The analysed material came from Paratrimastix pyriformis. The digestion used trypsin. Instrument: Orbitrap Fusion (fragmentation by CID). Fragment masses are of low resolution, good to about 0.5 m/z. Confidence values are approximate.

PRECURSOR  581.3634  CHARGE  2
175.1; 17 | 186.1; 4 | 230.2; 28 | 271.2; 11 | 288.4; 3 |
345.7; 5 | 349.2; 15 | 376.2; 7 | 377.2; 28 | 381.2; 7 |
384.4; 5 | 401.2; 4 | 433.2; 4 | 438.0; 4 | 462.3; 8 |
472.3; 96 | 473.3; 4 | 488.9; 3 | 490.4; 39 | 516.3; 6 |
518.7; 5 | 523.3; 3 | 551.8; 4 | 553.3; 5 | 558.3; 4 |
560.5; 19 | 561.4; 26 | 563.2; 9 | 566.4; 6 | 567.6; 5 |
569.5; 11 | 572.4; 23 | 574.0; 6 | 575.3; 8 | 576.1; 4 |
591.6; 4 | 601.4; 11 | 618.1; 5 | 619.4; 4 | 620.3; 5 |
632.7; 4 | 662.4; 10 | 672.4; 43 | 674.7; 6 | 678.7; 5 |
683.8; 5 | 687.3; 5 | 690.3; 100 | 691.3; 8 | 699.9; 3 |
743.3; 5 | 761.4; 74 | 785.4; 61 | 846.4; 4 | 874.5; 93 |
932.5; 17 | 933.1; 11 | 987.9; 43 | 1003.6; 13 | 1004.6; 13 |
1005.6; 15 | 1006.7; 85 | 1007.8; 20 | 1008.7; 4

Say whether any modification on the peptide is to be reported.
Yes, namely a TMT 6/10/11-plex tag on the N-terminus.

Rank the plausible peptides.
(tmt)-FLAEALLR - 99%

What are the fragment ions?
175.1  y1
271.2  y2-NH3
349.2  a1
377.2  b1
401.2  y3
462.3  a2
472.3  y4
490.4  b2
561.4  b3
572.4  precursor-H2O^2
601.4  y5
662.4  a4
672.4  y6
690.3  b4
691.3  b4 iso1
743.3  b5-H2O
761.4  b5
785.4  y7
874.5  b6

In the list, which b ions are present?
b1, b2, b3, b4, b5 and b6.

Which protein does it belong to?
Dynein heavy chain, cytoplasmic (PAPYR_1884, A0ABQ8UVI2), residues 323 to 330.

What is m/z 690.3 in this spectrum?
m/z 690.3 = b4; the first 4 residues (FLAE), charge 1+.